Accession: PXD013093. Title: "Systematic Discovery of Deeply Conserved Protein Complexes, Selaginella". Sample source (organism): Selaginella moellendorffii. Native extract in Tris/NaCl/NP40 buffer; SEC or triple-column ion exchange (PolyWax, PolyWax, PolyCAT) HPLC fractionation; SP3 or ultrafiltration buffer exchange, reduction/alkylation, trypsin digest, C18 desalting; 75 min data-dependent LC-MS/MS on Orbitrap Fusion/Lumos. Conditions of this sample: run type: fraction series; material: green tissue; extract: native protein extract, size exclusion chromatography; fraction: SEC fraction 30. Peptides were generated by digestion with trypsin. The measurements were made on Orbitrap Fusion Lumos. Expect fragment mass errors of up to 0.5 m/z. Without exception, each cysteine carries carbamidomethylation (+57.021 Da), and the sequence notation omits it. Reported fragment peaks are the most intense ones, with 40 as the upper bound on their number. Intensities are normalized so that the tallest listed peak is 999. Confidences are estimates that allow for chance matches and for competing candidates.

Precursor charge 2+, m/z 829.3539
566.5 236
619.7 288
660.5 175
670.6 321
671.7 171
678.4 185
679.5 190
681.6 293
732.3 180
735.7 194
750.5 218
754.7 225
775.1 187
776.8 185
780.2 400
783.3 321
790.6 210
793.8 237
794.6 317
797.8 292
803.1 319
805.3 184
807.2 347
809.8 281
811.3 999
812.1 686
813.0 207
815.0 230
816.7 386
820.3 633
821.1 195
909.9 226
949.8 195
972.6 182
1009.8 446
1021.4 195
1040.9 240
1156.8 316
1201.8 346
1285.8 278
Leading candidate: NEEEM(ox)TNLDDYIR - confident, 99%
Modified residues: oxidation on M5
Elemental formula: C67H104N18O29S
Precursor error: -0.3 ppm
Stretches of unproven order: N1-E3, D10-R13
Marked peaks:
- precursor-H2O^2+, 820.3
- y_8, 1009.8
- y_6, 794.6
- y_9, 1156.8
- y_5, 681.6
- y_10, 1285.8
- y_4, 566.5
- b_6, 750.5